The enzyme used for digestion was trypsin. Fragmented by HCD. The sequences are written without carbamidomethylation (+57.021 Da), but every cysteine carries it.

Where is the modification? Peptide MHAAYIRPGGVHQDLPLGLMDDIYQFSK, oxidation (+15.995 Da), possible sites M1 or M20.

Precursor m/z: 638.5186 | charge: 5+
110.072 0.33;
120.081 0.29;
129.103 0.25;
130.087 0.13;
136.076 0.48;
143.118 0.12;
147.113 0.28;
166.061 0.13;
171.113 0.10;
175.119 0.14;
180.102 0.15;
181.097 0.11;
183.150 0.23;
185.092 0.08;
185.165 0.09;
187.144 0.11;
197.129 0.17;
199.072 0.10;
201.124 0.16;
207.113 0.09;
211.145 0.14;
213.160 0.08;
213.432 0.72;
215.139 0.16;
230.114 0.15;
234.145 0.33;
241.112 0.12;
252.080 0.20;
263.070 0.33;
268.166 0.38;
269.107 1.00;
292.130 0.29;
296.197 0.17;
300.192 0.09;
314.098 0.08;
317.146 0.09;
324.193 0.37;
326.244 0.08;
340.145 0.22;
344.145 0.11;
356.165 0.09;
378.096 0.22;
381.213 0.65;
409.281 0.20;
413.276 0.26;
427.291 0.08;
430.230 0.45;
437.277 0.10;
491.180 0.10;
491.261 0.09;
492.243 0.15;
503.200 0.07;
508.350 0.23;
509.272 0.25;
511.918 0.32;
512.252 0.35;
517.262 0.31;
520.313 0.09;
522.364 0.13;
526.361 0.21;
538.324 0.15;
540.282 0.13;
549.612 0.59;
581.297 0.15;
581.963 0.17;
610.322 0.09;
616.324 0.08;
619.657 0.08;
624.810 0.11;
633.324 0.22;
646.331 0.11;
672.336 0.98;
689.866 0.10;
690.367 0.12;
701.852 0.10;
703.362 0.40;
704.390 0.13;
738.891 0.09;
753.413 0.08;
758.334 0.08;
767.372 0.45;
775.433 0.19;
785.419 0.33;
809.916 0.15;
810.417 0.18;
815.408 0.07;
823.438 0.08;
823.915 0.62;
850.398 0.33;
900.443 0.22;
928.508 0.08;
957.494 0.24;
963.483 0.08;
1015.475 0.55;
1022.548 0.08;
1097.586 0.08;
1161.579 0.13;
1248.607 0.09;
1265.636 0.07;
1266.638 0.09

MHAAYIRPGGVHQDLPLGLM(ox)DDIYQFSK, with M20 as the site. It is M20, and not M1, that fits b2 at 269.107, b15³⁺ at 549.612 and b15²⁺ at 823.915.

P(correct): 99%
Peak annotations:
147.113 y1
234.145 y2
381.213 y3
509.272 y4
672.336 y5
785.419 y6
900.443 y7
1015.475 y8
269.107 b2
340.145 b3
767.372 b14²⁺
511.918 b14³⁺
823.915 b15²⁺
549.612 b15³⁺
581.963 b16³⁺
619.657 b17³⁺
957.494 b18²⁺
129.103 y1-H2O
130.087 y1-NH3
491.261 y4-H2O
492.243 y4-NH3
815.408 b15-NH3²⁺
241.112 a2
143.118 int. LG-CO
171.113 int. LG
183.150 int. LP-CO
211.145 int. LP
263.070 int. M(ox)D
268.166 int. PLG
292.130 int. YQ
344.145 int. DDI
378.096 int. M(ox)DD
491.180 int. LM(ox)DD
110.072 immonium H
120.081 immonium F
136.076 immonium Y
512.252 b14³⁺ isotope